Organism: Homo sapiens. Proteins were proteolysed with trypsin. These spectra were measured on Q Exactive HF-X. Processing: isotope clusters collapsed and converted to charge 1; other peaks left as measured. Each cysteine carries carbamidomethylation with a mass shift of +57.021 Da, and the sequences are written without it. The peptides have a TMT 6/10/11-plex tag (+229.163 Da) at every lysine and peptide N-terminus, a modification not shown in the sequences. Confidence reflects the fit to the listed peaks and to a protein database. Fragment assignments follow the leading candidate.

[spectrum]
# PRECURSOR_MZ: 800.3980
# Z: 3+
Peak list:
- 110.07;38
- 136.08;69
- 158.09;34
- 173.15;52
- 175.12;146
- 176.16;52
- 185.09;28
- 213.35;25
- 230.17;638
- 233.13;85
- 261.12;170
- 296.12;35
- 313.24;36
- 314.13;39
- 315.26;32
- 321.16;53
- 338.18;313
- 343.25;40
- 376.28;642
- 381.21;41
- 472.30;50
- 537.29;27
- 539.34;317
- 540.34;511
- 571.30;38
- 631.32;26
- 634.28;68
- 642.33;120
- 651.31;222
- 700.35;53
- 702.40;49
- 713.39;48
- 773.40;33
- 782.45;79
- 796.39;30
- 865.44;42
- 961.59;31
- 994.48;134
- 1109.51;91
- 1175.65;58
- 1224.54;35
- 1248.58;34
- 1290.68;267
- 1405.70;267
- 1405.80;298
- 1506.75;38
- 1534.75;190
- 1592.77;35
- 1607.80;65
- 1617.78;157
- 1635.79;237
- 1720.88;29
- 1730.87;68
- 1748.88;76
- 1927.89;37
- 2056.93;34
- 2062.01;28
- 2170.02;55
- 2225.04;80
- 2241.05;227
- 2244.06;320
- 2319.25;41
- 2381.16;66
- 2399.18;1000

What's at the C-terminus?
It is arginine (R).

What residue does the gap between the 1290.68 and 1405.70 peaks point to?
The gap equals 115.02 and corresponds to aspartate (D), which has a residue mass of 115.03.

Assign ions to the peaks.
mz,ion
136.08,immonium Y
158.09,y1-NH3+
175.12,y1+
230.17,intact tag
296.12,internal PSE-H2O
314.13,internal PSE
315.26,a1+
321.16,y2-NH3+
338.18,y2+
343.25,b1+
472.30,b2+
634.28,y5-NH3+
651.31,y5+
865.44,y7+
994.48,y8+
1109.51,y9+
1175.65,b6+
1224.54,y10+
1290.68,b7+
1405.70,b8+
1506.75,a9+
1534.75,b9+
1607.80,a10+
1617.78,b10-H2O+
1635.79,b10+
1720.88,a11+
1730.87,b11-H2O+
1748.88,b11+
1927.89,y14+
2056.93,y15+
2062.01,b14+
2399.18,precursor+

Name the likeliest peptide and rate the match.
LEKCGEDDETIPSEYR [very high]

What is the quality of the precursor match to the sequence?
theoretical_mz=800.3982; error=-0.3 ppm.

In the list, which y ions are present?
y1, y2, y5, y7, y8, y9, y10, y14 and y15.

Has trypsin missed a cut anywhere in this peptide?
The missed-cleavage count is 1, with no cut after K3.

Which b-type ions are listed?
b1, b2, b6, b7, b8, b9, b10, b11 and b14.